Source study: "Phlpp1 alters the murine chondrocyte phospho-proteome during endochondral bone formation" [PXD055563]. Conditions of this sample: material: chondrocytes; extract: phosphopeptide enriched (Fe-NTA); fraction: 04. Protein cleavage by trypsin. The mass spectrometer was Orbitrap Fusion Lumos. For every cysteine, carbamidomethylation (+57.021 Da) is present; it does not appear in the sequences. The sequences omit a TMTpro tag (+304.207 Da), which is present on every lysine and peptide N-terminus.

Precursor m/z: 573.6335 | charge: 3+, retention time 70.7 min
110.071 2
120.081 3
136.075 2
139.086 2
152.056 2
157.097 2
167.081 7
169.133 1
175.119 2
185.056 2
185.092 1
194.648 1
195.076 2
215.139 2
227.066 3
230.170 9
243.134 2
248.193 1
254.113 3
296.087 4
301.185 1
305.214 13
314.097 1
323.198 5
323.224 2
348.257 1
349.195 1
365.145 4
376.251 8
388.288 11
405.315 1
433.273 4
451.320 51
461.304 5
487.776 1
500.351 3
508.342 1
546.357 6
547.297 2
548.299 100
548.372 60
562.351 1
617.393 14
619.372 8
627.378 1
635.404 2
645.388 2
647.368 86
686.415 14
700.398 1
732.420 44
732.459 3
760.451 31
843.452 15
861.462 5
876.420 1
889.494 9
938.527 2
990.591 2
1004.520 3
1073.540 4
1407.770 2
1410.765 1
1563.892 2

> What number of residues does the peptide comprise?
A total of 10 residues.

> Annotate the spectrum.
215.139 [int(LE-CO)]; 243.134 [int(LE)]; 305.214 [cleaved tag]; 348.257 [a(1)]; 376.251 [b(1)]; 433.273 [b(2)]; 451.320 [y(1)]; 487.776 [y(6)-H3PO4++]; 548.299 [b(3)]; 548.372 [y(2)]; 617.393 [y(3)-H3PO4]; 619.372 [a(4)]; 647.368 [b(4)]; 732.420 [y(4)-H3PO4]; 732.459 [a(5)]; 760.451 [b(5)]; 861.462 [y(5)-H3PO4]; 889.494 [b(6)]; 1004.520 [b(7)]; 1073.540 [b(8)-H3PO4]

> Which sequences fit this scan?
  AGDVLEDS[+79.9663]PK, probability 0.99